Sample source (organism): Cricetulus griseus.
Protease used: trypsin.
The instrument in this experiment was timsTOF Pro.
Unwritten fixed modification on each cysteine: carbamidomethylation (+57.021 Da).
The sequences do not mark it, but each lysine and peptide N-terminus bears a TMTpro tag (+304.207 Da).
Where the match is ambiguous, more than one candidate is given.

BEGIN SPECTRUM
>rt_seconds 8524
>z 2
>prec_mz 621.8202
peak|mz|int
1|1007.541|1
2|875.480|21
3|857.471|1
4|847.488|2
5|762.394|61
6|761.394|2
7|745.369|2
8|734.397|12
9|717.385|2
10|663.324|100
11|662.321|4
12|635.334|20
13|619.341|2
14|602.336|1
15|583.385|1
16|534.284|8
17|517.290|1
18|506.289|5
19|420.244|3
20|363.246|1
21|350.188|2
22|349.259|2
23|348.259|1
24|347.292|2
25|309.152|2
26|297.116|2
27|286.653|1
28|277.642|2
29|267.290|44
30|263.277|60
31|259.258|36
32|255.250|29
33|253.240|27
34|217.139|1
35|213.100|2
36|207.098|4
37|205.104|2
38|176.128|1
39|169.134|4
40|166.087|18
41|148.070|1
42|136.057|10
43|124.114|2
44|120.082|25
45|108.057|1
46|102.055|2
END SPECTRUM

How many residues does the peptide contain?
Residue count: 8.

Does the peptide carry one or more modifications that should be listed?
No, there is none to report.

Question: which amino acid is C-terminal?
Phenylalanine (F)

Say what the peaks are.
y1 +F 166.087, b1 +D 420.244, b2 +N 534.284, b3 +E 663.324, b4 +V 762.394, b5 +L 875.480, b4-NH3 745.369, b5-H2O 857.471, a2 506.289, a3 635.334, a4 734.397, a5 847.488, Imm-E 102.055, Imm-F 120.082

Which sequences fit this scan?
DNEVLMAF
ID confidence: secure, 98%

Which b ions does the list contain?
b1, b2, b3, b4 and b5.

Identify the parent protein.
Microsomal glutathione S-transferase 1 (H671_8g19410, A0A061HWY0), residues 100 to 107 (not unique: other genes encoding it, 1).